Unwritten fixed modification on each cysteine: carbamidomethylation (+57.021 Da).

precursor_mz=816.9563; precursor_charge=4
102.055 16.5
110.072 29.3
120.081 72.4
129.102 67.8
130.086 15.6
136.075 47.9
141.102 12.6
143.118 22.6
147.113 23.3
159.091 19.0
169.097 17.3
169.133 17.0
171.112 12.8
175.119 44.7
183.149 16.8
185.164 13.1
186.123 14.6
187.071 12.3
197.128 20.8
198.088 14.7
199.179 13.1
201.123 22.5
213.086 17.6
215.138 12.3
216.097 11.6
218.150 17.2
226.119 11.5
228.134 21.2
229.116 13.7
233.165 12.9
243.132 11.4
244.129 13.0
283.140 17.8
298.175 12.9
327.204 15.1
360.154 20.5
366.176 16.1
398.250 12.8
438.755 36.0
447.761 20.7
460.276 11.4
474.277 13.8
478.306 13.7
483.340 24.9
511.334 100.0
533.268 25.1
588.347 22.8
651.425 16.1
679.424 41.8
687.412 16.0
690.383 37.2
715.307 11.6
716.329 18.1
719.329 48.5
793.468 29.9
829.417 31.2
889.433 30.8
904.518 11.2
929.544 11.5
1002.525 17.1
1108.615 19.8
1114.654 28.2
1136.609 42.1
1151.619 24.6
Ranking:
1) RGIALPANTAEGLLNVIGM[Oxidation]DKPLTLPDFLAK (90%)
Error: +0.3 ppm
Share of listed intensity explained: 46%
Cleavages seen: 12 of 30
Protein match: Adenosine deaminase (ADA, P00813)
Neutral mass: 3263.796 Da
Identified fragments:
- imm. E, 102.055
- imm. F, 120.081
- y1-H2O, 129.102
- y1-NH3, 130.086
- y1, 147.113
- y2-NH3, 201.123
- y2, 218.150
- int(PAN), 283.140
- int(LNV), 327.204
- int(PDF), 360.154
- b4, 398.250
- b9-H2O++, 438.755
- b9++, 447.761
- b10-H2O++, 474.277
- y4, 478.306
- a5, 483.340
- b5, 511.334
- b7, 679.424
- y6, 690.383
- b8, 793.468
- y8, 904.518
- y10, 1114.654
- b12, 1151.619

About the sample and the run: Organism: Homo sapiens. Recorded for this sample: strain: HUVEC (primary human umbilical vein endothelial cells); material: endothelial cells; treatment: interleukin 1-beta; extract: cytoplasmic fraction; method: Q Exactive, data-dependent acquisition, label-free. Cleavage enzyme: trypsin. Fragment ions were generated by HCD.